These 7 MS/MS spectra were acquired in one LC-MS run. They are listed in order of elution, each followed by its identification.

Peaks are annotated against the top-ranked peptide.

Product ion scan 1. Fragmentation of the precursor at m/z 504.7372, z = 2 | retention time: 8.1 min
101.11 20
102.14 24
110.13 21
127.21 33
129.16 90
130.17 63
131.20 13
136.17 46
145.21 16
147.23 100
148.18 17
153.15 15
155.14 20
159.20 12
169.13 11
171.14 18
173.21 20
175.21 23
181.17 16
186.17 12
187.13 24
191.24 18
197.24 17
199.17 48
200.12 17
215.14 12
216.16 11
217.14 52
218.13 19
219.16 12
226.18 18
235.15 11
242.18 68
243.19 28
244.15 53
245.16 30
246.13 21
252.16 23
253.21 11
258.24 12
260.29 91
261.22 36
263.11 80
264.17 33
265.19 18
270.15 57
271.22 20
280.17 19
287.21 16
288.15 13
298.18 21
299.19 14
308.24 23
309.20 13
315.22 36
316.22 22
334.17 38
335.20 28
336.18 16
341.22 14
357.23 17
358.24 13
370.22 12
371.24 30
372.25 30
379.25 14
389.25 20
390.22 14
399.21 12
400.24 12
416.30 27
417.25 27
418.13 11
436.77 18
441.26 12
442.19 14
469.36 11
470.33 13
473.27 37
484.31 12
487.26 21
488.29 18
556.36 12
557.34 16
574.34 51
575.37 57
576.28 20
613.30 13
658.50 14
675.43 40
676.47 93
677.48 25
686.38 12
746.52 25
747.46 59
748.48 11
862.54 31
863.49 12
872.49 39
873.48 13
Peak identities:
y1 +K: 147.23
y2 +L: 260.29
y3 +E: 389.25
y5 +AN: 574.34
y6 +T: 675.43
y7 +A: 746.52
b2 +M[Oxidation]D: 263.11
b3 +A: 334.17
b8: 862.54
y1-H2O: 129.16
y2-H2O: 242.18
y5-H2O: 556.36
y5-NH3: 557.34
a2: 235.15
b8 iso1: 863.49
Rank 1: M[Oxidation]DATANELK
Assignment confidence: 99%
Calculated mass: 1007.4594 Da
Cleavages seen: 6 of 8
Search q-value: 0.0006
Measured neutral mass: 1007.460 Da

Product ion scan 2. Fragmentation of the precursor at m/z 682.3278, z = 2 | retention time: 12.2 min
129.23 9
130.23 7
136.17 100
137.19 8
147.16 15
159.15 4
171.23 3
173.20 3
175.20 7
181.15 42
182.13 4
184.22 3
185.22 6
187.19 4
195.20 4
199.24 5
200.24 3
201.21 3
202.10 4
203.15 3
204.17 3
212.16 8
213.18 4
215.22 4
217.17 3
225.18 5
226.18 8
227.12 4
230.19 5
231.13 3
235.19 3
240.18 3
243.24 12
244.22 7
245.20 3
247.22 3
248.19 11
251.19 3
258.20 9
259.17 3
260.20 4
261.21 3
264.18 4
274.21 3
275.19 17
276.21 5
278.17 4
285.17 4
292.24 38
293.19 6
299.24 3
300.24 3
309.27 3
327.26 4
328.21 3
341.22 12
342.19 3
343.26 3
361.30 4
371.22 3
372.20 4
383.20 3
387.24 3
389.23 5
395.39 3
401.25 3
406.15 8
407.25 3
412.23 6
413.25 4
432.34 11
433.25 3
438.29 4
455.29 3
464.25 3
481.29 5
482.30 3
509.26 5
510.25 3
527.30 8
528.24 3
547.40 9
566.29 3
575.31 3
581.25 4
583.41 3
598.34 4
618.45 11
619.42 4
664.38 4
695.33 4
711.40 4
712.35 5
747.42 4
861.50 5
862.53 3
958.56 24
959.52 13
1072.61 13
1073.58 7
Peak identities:
y1 +K: 147.16
y2 +T: 248.19
y3 +L: 361.30
y4 +A: 432.34
y5 +D: 547.40
y6 +A: 618.45
y7 +E: 747.42
y8 +N: 861.50
y9 +P: 958.56
y10 +N: 1072.61
b2 +YQ: 292.24
b3 +N: 406.15
y1-H2O: 129.23
y2-H2O: 230.19
y3-H2O: 343.26
b2-H2O: 274.21
b2-NH3: 275.19
b3-NH3: 389.23
a2: 264.18
y4 iso1: 433.25
y6 iso1: 619.42
y8 iso1: 862.53
y9 iso1: 959.52
y10 iso1: 1073.58
Rank 1: YQNPNEADALTK
Assignment confidence: 99%
Calculated mass: 1362.6416 Da
Cleavages seen: 10 of 11
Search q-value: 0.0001
Measured neutral mass: 1362.641 Da

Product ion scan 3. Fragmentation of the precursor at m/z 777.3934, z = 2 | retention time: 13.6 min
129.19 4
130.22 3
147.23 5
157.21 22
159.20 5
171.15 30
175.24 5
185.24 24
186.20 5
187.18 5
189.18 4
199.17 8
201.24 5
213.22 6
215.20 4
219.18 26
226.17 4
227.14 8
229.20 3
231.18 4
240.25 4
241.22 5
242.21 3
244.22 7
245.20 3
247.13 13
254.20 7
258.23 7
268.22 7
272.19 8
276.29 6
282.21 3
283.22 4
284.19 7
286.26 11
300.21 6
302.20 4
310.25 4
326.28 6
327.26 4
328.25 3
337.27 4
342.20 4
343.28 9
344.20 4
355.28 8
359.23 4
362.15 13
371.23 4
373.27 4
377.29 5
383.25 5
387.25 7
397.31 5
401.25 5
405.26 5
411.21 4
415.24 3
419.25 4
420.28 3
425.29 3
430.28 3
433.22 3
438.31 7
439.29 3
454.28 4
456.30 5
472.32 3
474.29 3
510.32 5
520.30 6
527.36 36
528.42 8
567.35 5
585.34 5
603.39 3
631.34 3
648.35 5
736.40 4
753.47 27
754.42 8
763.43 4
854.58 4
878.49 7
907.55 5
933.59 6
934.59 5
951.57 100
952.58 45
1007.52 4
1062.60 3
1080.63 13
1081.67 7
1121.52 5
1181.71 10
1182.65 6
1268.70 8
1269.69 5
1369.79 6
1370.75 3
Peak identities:
y1 +R: 175.24
y3 +PA: 343.28
y4 +S: 430.28
y5 +P: 527.36
y7 +PE: 753.47
y8 +T: 854.58
y9 +P: 951.57
y10 +E: 1080.63
y11 +T: 1181.71
y12 +S: 1268.70
y13 +T: 1369.79
b2 +AL: 185.24
b3 +T: 286.26
b4 +S: 373.27
b5 +T: 474.29
b6 +E: 603.39
y2-NH3: 229.20
y3-NH3: 326.28
y5-NH3: 510.32
y7-NH3: 736.40
y9-H2O: 933.59
y10-H2O: 1062.60
b3-H2O: 268.22
b4-H2O: 355.28
b5-H2O: 456.30
b6-H2O: 585.34
a3: 258.23
a2 or y1-H2O: 157.21
y5 iso1: 528.42
y7 iso1: 754.42
y9 iso1: 952.58
y10 iso1: 1081.67
y11 iso1: 1182.65
y12 iso1: 1269.69
y13 iso1: 1370.75
Rank 1: ALTSTEPTPEPSPAR
Assignment confidence: 99%
Calculated mass: 1552.7733 Da
Cleavages seen: 11 of 14
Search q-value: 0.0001
Measured neutral mass: 1552.772 Da

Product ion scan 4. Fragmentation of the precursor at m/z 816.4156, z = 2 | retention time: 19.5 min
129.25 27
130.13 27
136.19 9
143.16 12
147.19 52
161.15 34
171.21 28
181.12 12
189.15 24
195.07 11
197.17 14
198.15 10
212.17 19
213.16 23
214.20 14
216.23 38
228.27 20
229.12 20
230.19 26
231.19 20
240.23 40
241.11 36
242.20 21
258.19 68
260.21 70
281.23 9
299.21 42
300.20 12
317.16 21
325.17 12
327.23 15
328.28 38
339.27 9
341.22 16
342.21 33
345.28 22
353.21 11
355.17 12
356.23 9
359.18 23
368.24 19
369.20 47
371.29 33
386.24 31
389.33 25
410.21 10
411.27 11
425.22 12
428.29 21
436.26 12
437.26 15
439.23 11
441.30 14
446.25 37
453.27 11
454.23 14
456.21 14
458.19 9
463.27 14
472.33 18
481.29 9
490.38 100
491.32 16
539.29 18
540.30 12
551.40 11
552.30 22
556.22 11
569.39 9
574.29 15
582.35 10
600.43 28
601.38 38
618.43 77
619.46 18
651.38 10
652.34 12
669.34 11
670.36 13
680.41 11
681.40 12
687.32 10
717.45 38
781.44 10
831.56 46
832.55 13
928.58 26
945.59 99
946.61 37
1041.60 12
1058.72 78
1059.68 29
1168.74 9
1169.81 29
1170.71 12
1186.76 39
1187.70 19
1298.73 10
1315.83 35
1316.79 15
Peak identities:
y1 +K: 147.19
y2 +L: 260.21
y3 +E: 389.33
y4 +T: 490.38
y5 +Q: 618.43
y6 +V: 717.45
y7 +N: 831.56
y8 +N: 945.59
y9 +L: 1058.72
y10 +Q: 1186.76
y11 +E: 1315.83
b2 +TS: 189.15
b3 +Q: 317.16
b4 +E: 446.25
b5 +Q: 574.29
b6 +L: 687.32
y3-H2O: 371.29
y4-H2O: 472.33
y5-H2O: 600.43
y5-NH3: 601.38
y8-NH3: 928.58
y9-NH3: 1041.60
y10-H2O: 1168.74
y11-NH3: 1298.73
b2-H2O: 171.21
b3-H2O: 299.21
b4-H2O: 428.29
b5-H2O: 556.22
b6-H2O: 669.34
b6-NH3: 670.36
a2: 161.15
y4 iso1: 491.32
y5 iso1: 619.46
y7 iso1: 832.55
y8 iso1: 946.61
y9 iso1: 1059.68
y10 iso1: 1187.70
y11 iso1: 1316.79
Rank 1: TSQEQLNNVQTELK
Assignment confidence: 99%
Calculated mass: 1630.8162 Da
Cleavages seen: 12 of 13
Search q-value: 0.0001
Measured neutral mass: 1630.817 Da

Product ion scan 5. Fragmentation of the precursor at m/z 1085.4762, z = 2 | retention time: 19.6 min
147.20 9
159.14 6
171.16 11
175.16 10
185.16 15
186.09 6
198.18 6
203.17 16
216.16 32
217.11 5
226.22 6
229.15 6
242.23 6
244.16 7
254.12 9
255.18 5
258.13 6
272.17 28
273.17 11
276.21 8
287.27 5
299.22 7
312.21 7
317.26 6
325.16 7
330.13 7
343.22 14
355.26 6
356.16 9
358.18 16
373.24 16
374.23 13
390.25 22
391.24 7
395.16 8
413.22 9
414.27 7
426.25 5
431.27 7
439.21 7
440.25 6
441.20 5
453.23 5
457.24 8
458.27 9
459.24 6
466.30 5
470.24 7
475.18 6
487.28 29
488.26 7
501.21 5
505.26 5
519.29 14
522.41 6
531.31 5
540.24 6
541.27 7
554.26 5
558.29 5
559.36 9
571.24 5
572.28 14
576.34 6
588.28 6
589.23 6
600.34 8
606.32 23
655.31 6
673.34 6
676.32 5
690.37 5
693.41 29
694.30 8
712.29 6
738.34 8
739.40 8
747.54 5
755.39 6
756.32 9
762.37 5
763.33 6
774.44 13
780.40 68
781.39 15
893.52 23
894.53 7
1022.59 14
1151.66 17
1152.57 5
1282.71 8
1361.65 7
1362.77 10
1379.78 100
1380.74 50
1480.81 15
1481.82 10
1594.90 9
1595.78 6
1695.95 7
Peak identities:
y1 +K: 147.20
y2 +E: 276.21
y3 +N: 390.25
y4 +E: 519.29
y5 +S: 606.32
y6 +S: 693.41
y7 +S: 780.40
y8 +I: 893.52
y9 +E: 1022.59
y10 +E: 1151.66
y11 +M: 1282.71
y12 +P: 1379.78
y13 +T: 1480.81
y14 +N: 1594.90
y15 +T: 1695.95
b2 +TT: 203.17
b5 +SAN: 475.18
b6 +T: 576.34
b7 +N: 690.37
y3-NH3: 373.24
y5-H2O: 588.28
y6-NH3: 676.32
y7-H2O: 762.37
y12-H2O: 1361.65
b2-H2O: 185.16
b3-H2O: 272.17
b4-H2O: 343.22
b5-H2O: 457.24
b5-NH3: 458.27
b6-H2O: 558.29
b6-NH3: 559.36
b7-NH3: 673.34
b8-NH3: 774.44
a2: 175.16
y3 iso1: 391.24
y6 iso1: 694.30
y7 iso1: 781.39
y8 iso1: 894.53
y10 iso1: 1152.57
y12 iso1: 1380.74
y13 iso1: 1481.82
y14 iso1: 1595.78
Rank 1: TTSANTNTPMEEISSSENEK
Assignment confidence: 99%
Calculated mass: 2168.9379 Da
Cleavages seen: 16 of 19
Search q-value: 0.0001
Measured neutral mass: 2168.938 Da

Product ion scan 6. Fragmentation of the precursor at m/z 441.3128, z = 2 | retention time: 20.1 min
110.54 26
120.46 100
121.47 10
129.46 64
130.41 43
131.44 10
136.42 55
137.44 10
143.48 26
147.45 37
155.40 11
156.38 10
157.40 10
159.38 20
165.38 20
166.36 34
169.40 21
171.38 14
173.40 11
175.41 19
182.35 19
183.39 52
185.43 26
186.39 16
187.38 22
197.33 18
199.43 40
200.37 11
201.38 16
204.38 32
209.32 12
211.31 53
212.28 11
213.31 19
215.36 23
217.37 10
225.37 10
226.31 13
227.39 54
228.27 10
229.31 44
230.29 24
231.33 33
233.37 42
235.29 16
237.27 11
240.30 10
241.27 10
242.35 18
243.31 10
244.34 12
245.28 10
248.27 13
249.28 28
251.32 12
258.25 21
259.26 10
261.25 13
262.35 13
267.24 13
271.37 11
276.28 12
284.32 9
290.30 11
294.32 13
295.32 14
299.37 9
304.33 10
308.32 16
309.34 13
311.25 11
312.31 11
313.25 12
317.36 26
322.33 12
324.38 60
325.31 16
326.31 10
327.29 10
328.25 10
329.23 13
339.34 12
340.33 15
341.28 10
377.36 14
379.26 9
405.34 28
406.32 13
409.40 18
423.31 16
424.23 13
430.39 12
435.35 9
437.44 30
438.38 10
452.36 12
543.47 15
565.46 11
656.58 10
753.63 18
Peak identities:
y1 +K: 147.45
y2 +G: 204.38
y3 +I: 317.36
y4 +I: 430.39
y5 +L: 543.47
y6 +L: 656.58
y7 +P: 753.63
b2 +KP: 226.31
b3 +L: 339.34
b4 +L: 452.36
b5 +I: 565.46
b2-NH3: 209.32
b3-NH3: 322.33
Rank 1: KPLLIIGK
Assignment confidence: 90%
Calculated mass: 880.6110 Da
Cleavages seen: 7 of 7
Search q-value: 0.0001
Measured neutral mass: 880.611 Da

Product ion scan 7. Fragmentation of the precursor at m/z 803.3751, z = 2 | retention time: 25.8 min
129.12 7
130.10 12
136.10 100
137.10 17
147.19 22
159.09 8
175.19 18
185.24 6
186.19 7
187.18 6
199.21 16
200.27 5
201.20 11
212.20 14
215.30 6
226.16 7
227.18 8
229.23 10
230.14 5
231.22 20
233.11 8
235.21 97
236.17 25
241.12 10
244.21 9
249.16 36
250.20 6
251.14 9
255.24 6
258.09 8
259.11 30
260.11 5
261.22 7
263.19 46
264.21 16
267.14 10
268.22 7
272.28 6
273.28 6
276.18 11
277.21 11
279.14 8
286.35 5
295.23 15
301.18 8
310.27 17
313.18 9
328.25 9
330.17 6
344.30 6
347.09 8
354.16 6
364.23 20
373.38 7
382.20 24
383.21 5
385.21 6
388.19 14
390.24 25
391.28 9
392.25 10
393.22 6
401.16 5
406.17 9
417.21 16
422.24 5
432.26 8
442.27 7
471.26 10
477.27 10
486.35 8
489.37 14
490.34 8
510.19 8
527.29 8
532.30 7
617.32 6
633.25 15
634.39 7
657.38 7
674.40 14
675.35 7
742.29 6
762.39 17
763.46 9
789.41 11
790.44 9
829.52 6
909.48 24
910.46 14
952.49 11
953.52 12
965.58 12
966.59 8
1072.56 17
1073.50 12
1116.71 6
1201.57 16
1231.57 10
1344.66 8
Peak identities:
y1 +K: 147.19
y2 +E: 276.18
y3 +N: 390.24
y4 +V: 489.37
y6 +GA: 617.32
y7 +G: 674.40
y8 +D: 789.41
y9 +Y: 952.49
b2 +YV: 263.19
y1-H2O: 129.12
y1-NH3: 130.10
y2-H2O: 258.09
y2-NH3: 259.11
y4-H2O: 471.26
y7-NH3: 657.38
a2: 235.21
y3 iso1: 391.28
y7 iso1: 675.35
Rank 1: YVIDYYDGGAVNEK
Assignment confidence: 99%
Calculated mass: 1604.7359 Da
Cleavages seen: 9 of 13
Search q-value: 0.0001
Measured neutral mass: 1604.736 Da

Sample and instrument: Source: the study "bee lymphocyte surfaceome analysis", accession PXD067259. Species: Apis mellifera. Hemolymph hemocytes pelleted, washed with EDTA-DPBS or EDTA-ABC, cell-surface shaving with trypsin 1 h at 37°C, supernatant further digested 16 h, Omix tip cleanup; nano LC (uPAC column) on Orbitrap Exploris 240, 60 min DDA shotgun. Experimental condition: material: hemocytes; extract: cell-surface tryptic shaving peptides. Digestion enzyme: trypsin. Which instrument and fragmentation? Orbitrap Exploris 240 and HCD. MS2 resolution: low (0.5 m/z tolerance).